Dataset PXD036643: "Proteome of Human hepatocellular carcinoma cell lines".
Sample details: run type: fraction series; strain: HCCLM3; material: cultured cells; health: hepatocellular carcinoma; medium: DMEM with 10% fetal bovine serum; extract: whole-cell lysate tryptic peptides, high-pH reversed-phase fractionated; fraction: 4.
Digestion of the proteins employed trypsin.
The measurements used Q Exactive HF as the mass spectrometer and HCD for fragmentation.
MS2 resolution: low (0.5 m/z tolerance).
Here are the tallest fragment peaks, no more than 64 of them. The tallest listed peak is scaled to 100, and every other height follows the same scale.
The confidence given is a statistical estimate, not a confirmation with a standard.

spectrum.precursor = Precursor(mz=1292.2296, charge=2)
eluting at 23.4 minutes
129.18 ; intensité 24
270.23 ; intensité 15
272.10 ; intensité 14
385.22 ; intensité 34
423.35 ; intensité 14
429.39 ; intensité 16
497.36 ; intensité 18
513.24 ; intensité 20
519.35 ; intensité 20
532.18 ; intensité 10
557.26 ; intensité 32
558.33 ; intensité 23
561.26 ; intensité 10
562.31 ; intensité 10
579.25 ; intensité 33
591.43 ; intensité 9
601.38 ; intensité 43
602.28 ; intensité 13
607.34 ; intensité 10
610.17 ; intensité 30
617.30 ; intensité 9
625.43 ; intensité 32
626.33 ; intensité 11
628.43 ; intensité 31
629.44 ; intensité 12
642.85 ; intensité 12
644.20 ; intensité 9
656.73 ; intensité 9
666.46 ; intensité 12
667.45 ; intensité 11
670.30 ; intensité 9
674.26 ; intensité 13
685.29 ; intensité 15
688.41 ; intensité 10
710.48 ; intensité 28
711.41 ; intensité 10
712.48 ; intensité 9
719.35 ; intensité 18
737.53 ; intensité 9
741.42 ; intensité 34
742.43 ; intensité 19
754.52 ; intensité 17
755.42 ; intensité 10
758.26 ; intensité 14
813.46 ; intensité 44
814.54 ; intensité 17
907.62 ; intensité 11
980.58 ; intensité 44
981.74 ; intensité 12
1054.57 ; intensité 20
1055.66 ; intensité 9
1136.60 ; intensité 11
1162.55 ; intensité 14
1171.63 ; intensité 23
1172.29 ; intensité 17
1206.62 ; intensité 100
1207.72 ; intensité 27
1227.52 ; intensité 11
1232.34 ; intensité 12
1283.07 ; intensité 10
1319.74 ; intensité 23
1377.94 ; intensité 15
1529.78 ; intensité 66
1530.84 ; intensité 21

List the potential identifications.
LKPATDKDGKPLLPEPEEKPKPR 99%

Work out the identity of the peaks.
  272.10 y2
  497.36 y4
  607.34 y5-H2O
  625.43 y5
  626.33 b6
  737.53 y6-NH3 or b7-NH3
  754.52 y6 or b7
  980.58 y8
  981.74 y8 13C
  1054.57 b10
  1055.66 b10 13C
  1171.63 y21++
  1206.62 y10
  1207.72 y10 13C
  1283.07 parent-H2O++
  1319.74 y11
  1377.94 b13
  1529.78 y13
  1530.84 y13 13C

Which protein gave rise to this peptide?
Calpastatin (CAST, P20810), residues 341 to 363.

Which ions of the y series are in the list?
y2, y4, y5, y8, y10, y11, y13 and y21.

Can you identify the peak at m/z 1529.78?
The m/z 1529.78 peak is y13, meaning the last 13 residues (PLLPEPEEKPKPR), charge 1+.

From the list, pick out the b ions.
b6, b10 and b13.